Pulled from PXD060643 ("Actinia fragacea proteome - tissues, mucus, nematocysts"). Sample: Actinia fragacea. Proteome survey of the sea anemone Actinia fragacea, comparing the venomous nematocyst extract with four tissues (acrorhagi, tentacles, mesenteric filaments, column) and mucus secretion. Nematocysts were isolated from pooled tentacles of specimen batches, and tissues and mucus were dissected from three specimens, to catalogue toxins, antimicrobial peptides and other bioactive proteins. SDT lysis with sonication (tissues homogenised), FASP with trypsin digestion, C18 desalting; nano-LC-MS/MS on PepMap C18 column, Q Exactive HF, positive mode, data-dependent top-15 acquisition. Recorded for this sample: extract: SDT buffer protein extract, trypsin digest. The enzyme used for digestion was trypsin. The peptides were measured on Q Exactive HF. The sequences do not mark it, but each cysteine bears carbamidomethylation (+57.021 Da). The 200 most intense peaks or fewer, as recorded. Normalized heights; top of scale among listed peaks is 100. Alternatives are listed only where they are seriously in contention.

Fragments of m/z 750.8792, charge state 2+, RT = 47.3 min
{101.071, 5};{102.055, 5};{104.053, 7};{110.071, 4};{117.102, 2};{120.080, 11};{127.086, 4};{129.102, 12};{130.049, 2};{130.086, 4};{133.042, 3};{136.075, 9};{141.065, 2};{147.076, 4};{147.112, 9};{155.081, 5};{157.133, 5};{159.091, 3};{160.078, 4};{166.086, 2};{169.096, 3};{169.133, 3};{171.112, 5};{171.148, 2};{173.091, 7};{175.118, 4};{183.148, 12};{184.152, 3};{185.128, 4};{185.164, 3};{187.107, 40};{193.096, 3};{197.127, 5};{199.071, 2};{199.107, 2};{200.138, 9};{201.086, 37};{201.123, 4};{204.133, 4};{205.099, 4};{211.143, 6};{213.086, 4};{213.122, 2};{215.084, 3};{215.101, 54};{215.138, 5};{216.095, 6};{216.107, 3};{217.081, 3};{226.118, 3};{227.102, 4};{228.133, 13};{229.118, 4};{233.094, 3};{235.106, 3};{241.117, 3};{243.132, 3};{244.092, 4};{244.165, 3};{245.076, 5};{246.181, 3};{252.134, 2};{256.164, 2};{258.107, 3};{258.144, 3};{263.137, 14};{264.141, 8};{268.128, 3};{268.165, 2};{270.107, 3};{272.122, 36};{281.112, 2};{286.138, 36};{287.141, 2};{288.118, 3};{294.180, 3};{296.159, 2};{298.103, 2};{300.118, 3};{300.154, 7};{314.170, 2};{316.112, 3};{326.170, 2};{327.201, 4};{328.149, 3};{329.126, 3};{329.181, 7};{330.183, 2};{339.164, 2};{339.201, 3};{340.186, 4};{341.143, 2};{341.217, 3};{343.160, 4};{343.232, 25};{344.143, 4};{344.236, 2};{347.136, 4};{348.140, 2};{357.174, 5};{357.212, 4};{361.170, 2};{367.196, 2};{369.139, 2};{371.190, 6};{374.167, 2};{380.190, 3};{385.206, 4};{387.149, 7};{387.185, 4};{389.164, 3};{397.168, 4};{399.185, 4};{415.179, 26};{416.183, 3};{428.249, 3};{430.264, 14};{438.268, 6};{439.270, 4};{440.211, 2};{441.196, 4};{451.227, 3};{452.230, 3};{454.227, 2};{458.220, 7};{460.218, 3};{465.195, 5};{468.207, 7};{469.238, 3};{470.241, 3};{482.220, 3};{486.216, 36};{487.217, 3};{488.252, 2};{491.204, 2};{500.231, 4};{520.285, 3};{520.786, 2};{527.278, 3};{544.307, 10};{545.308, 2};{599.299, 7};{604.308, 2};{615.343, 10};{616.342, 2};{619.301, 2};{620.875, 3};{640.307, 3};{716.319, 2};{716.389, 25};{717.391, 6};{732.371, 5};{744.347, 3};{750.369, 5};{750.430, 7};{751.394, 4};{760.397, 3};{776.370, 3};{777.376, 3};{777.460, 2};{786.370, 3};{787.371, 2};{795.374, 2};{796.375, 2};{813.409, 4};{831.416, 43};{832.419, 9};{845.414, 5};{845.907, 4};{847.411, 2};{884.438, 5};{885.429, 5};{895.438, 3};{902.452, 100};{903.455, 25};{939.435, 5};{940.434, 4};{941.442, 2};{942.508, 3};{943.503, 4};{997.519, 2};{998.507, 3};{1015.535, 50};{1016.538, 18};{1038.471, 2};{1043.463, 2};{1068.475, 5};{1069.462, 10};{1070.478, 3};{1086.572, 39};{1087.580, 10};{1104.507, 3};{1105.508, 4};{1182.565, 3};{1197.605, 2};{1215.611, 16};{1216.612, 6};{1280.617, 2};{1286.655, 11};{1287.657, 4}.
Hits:
#1 DVAEAIADTANSPVK (confidence 0.99)
Mods: none
Bond coverage: 13 of 14
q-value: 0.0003
Protein match: Ribosome-binding protein 1-like (LOC116301044, A0A6P8IH09)
Residues: 1088-1102
Neutral mass: 1499.744 Da
What each peak is:
102.055,E immonium
129.102,y1-H2O+
130.086,y1-NH3+
147.112,y1+
155.081,int TA-H2O
157.133,int AI-CO
169.133,int PV-CO
171.112,int VA
173.091,int TA
185.128,int AI
187.107,a2+
197.127,int PV
199.071,int DT-H2O
201.086,int AE
215.101,b2+
216.107,b2+ 13C
217.081,int DT
246.181,y2+
256.164,int AIA
258.144,a3+
268.128,b3-H2O+
270.107,int ADT-H2O
272.122,int AEA
286.138,b3+
287.141,b3+ 13C
288.118,int ADT
296.159,int EAI-H2O
300.154,int VAE
314.170,int EAI
343.232,y3+
344.236,y3+ 13C
371.190,int VAEA
374.167,int TANS
385.206,int AEAI
387.185,a4+
397.168,b4-H2O+
415.179,b4+
416.183,b4+ 13C
430.264,y4+
458.220,a5+
468.207,b5-H2O+
486.216,b5+
487.217,b5+ 13C
527.278,y5-NH3+
544.307,y5+
545.308,y5+ 13C
599.299,b6+
615.343,y6+
616.342,y6+ 13C
716.389,y7+
717.391,y7+ 13C
813.409,y8-H2O+
831.416,y8+
832.419,y8+ 13C
884.438,y9-H2O+
885.429,y9-NH3+
902.452,y9+
903.455,y9+ 13C
939.435,b10-H2O+
940.434,b10-H2O+ 13C
941.442,b10-H2O+ 13C2
997.519,y10-H2O+
998.507,y10-NH3+
1015.535,y10+
1016.538,y10+ 13C
1086.572,y11+
1087.580,y11+ 13C
1197.605,y12-H2O+
1215.611,y12+
1216.612,y12+ 13C
1286.655,y13+
1287.657,y13+ 13C
Probable second peptide in the scan: MTNLVVQENIEQLDKDGDGK [z=3] - y2+ 204.133, b2+ 233.094, b3+ 347.136, b4+ 460.218, y5+ 491.204, y6+ 619.301, y8+ 847.411, y10+ 1104.507